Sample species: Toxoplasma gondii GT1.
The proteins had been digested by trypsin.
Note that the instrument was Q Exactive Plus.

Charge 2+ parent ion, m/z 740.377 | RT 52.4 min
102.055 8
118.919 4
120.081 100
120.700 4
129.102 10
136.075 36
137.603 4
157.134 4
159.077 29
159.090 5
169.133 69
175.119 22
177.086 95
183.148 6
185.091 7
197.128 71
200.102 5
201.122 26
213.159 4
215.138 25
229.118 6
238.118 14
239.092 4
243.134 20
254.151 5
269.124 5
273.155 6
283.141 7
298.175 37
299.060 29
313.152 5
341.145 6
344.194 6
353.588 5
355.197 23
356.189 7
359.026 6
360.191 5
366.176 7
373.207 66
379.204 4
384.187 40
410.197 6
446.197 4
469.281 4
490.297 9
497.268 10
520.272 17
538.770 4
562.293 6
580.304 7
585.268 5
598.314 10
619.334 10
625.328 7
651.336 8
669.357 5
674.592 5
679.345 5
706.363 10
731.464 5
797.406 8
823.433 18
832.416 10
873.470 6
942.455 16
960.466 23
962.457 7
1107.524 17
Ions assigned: 177.086 -> y2 | 373.207 -> y4 | 520.272 -> y5 | 313.152 -> b4 | 384.187 -> b5 | 625.328 -> b7 | 797.406 -> b9 | 960.466 -> b10 | 159.077 -> y2-H2O | 355.197 -> y4-H2O | 366.176 -> b5-H2O | 942.455 -> b10-H2O | 356.189 -> a5 | 169.133 -> int. PV-CO | 185.091 -> int. PS | 197.128 -> int. PV | 200.102 -> int. AQ | 201.122 -> int. VT | 215.138 -> int. LT | 298.175 -> int. PVT | 344.194 -> int. FPV | 497.268 -> int. PSAQL | 598.314 -> int. PSAQLT | 120.081 -> imm F | 136.075 -> imm Y
Suggested sequence: GAPSAQLTAYFPVTG (confidence 99%)
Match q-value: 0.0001 | Source protein: Rhoptry kinase family protein ROP11 (Incomplete catalytic triad) (TGGT1_227810, S7W5X8) | Species: Toxoplasma gondii | Neutral mass: 1478.739 Da | Residues the ladder does not order: G1-S4, Q6-L7, T8-A9, P12-V13, T14-G15